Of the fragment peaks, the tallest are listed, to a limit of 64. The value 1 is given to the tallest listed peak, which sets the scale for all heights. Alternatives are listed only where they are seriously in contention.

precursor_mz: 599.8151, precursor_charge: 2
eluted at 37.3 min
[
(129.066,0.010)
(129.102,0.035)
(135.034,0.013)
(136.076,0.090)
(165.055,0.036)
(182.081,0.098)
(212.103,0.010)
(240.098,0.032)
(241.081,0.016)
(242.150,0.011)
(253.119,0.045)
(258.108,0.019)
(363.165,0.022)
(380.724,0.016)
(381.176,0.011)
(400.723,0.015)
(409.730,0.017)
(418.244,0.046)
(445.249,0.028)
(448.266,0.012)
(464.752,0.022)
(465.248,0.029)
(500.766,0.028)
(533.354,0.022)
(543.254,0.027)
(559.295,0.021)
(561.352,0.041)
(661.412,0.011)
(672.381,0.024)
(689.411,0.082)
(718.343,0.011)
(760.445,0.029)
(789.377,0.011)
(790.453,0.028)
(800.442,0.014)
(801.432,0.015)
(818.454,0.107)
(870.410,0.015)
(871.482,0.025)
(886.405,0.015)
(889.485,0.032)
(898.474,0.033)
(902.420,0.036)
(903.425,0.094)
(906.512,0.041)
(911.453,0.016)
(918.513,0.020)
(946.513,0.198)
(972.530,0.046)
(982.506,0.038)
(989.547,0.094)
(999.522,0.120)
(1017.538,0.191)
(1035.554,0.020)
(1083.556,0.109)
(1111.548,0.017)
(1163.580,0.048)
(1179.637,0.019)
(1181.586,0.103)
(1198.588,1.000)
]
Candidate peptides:
1) RKYLQEQAY	99%
Mods: none | Cleavages seen: 6 of 8 | Protein's organism: Homo sapiens | Order taken from the database: R1-Y3
Peak labels: 136.076 -> imm(Y), 182.081 -> y1, 253.119 -> y2, 363.165 -> y3-H2O, 381.176 -> y3, 400.723 -> b6-H2O²⁺, 409.730 -> b6²⁺, 448.266 -> b3, 464.752 -> b7-H2O²⁺, 465.248 -> b7-NH3²⁺, 500.766 -> b8-NH3²⁺, 533.354 -> a4, 561.352 -> b4, 661.412 -> a5, 672.381 -> b5-NH3, 689.411 -> b5, 790.453 -> a6, 800.442 -> b6-H2O, 801.432 -> b6-NH3, 818.454 -> b6, 918.513 -> a7, 946.513 -> b7

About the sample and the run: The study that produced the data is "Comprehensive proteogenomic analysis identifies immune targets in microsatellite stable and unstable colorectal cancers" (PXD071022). Material from Homo sapiens was analysed. Conditions of this sample: material: primary tumor tissue (colon); clinical group: colorectal adenocarcinoma; extract: HLA class I peptides (W6/32 immunoprecipitation). There was no protease digestion in this experiment. The data come from Orbitrap Ascend.